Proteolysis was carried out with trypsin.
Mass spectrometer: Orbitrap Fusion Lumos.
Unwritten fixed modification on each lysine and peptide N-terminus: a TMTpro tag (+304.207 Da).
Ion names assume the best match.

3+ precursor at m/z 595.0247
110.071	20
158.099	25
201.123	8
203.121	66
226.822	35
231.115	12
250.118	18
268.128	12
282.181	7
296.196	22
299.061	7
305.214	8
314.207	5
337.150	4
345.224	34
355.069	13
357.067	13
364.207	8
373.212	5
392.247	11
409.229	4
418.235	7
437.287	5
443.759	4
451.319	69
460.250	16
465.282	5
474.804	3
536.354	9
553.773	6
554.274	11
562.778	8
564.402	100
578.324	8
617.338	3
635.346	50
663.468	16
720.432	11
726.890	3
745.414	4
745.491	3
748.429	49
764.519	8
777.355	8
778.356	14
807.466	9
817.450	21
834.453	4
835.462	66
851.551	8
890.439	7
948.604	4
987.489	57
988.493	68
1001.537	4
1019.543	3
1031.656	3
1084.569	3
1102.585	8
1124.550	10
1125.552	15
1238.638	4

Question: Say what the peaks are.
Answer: 201.123 is internal-LS | 296.196 is internal-TVI-H2O | 305.214 is intact tag | 314.207 is internal-TVI | 392.247 is b1 | 451.319 is y1 | 474.804 is y6++ | 564.402 is y2 | 578.324 is b2 | 617.338 is b3-H2O | 635.346 is b3 | 663.468 is y3 | 720.432 is a4 | 748.429 is b4 | 764.519 is y4 | 807.466 is a5 | 817.450 is b5-H2O | 835.462 is b5 | 851.551 is y5 | 948.604 is y6 | 1001.537 is b7-H2O | 1019.543 is b7 | 1102.585 is b8-H2O

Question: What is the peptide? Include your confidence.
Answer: SWGLSPSTVIK
Confidence: 0.99

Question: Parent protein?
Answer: Ribonuclease H (rnhA, Q6MIM3), residues 251 to 261.

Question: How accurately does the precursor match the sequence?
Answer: The mass error is -0.8 ppm, as the calculated m/z is 595.0252.

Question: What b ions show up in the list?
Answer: b1, b2, b3, b4, b5 and b7.

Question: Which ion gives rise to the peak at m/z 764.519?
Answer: The identity of the m/z 764.519 peak is y4: the last 4 residues (TVIK), charge 1+.